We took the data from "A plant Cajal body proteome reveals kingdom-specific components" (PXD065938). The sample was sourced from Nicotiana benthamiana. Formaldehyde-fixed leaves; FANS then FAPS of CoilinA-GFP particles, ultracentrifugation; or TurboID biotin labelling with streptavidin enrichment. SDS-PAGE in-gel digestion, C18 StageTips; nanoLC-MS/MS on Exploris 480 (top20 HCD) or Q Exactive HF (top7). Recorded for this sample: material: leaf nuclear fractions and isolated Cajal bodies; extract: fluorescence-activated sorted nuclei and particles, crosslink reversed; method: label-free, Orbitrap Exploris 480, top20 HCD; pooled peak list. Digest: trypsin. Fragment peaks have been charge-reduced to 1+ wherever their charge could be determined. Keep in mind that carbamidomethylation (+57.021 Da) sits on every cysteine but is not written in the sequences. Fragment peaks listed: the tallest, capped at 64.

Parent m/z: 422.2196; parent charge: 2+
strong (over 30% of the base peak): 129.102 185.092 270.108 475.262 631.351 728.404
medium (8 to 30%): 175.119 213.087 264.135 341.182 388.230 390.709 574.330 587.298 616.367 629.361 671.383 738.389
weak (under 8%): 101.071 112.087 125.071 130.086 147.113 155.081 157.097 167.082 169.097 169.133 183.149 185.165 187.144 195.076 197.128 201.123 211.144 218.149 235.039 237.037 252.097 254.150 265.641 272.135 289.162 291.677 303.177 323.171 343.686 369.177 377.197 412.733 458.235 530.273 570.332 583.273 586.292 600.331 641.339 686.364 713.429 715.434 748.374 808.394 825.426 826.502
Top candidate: DPGVSVNR
Confidence: high, 99%
Close rivals: none close
Mass error: +0.0 ppm
Intensity explained: 69%
Peak assignments: {"475.262": "y4", "631.351": "y6", "728.404": "y7", "270.108": "b3", "185.092": "a2", "129.102": "internal-GV-CO", "574.330": "y5", "213.087": "b2", "175.119": "y1", "341.182": "a4", "388.230": "y3", "157.097": "internal-GV", "252.097": "b3-H2O", "289.162": "y2", "155.081": "internal-PG", "369.177": "b4", "272.135": "y2-NH3", "195.076": "b2-H2O", "458.235": "y4-NH3", "254.150": "internal-PGV", "112.087": "imm R-NH3"}